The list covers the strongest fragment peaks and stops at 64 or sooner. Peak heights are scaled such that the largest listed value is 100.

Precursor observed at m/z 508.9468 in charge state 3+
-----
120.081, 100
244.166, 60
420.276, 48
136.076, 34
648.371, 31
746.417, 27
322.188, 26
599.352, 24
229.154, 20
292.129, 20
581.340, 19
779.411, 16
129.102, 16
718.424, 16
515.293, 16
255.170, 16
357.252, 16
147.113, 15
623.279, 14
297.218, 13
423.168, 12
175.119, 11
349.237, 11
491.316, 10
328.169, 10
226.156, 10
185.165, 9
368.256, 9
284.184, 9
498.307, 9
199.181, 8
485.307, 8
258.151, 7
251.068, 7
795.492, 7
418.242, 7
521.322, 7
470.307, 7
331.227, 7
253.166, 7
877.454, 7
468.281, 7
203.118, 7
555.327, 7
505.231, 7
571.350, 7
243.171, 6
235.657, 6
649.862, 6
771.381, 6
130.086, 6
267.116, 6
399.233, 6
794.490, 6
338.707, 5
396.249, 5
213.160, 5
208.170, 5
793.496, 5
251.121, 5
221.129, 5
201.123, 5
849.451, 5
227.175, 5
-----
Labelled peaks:
imm(F) 120.081
y1-H2O 129.102
y1-NH3 130.086
imm(Y) 136.076
y1 147.113
VT internal 201.123
y2-H2O 226.156
y2 244.166
b2-NH3 253.166
YQ internal 292.129
y3 357.252
b3 399.233
MYQ internal 423.168
y4-NH3 468.281
a4 470.307
y4 485.307
b4 498.307
b5-H2O 581.340
b5 599.352
y5 648.371
a6 718.424
b6 746.417
y6 779.411
b7 877.454
Top candidate: LREVTFMYQLPK
Certainty: 99%
Theoretical neutral mass: 1523.8170 Da; Error: +1.0 ppm; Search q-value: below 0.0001; Protein's organism: Myxococcus xanthus; Neutral mass: 1523.819 Da; Order taken from the database: L1-E3

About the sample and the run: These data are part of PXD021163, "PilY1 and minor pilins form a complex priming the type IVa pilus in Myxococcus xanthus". Species sampled: Myxococcus xanthus DK 1622. The protease used was trypsin. Mass spectrometer used: Q Exactive.